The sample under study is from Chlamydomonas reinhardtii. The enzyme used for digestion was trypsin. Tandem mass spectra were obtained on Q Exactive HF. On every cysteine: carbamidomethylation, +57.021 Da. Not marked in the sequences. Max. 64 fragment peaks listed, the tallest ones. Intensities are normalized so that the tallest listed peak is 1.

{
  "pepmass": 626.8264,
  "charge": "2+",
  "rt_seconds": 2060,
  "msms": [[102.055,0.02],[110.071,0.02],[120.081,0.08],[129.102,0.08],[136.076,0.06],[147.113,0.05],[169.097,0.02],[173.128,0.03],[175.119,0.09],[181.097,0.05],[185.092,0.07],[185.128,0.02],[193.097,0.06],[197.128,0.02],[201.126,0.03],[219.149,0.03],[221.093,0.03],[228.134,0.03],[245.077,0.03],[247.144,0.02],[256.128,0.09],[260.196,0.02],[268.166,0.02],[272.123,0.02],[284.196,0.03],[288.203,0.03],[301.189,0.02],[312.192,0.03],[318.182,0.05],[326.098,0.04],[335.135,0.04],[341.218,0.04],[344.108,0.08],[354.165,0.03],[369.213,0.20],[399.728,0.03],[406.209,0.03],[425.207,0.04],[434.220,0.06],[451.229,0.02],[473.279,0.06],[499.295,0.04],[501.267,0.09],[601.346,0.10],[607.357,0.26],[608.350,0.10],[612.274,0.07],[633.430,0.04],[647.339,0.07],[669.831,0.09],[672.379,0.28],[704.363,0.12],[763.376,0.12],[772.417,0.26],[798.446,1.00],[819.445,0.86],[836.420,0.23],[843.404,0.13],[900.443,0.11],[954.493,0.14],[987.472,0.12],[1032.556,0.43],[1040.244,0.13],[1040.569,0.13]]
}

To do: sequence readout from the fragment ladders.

With m/z 626.8264 and charge 2+, the precursor has a neutral mass of 1251.638 Da.

From the C-terminus, the y series, with water plus one proton (19.018) as its origin:
y1 175.119: +156.101 = R
y2 288.203: +113.084 = L/I
y4 473.279: +185.076 = maybe A + N, or G + Q; order not shown
y5 601.346: +128.067 = Q
y6 672.379: +71.033 = A
y7 819.445: +147.066 = F
y? 1032.556: +213.111 = maybe G + R, or N + V; order not shown
From the last y ion to the intact peptide (MH+): 220.09 = maybe G + Y; order not shown

b series from the N-terminal end, starting value H+ (1.007):
b2 221.093: +220.086 = maybe G + Y; order not shown
b? 335.135: +114.042 = a gap consistent with N, or G + G

b 335.135 plus y 819.445 differs from the neutral mass plus two protons by 99.07 = V

Putting the steps together: {220.086}{114.042}VFAQ{185.076}LR. This is not a full sequence. I and L are not distinguished.

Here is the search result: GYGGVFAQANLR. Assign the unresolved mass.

Gap 220.086 -> GY (220.085)
Gap 114.042 -> GG (114.043)
Gap 185.076 -> AN (185.080)
Peptide mass: 1251.636 Da (calculated).

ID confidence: confident
Peaks accounted for: F immonium at 120.081, Y immonium at 136.076, y1 at 175.119, a2 at 193.097, b2 at 221.093, y2 at 288.203, internal VFA at 318.182, b4 at 335.135, y4 at 473.279, y5 at 601.346, y6 at 672.379, y7 at 819.445, y10 at 1032.556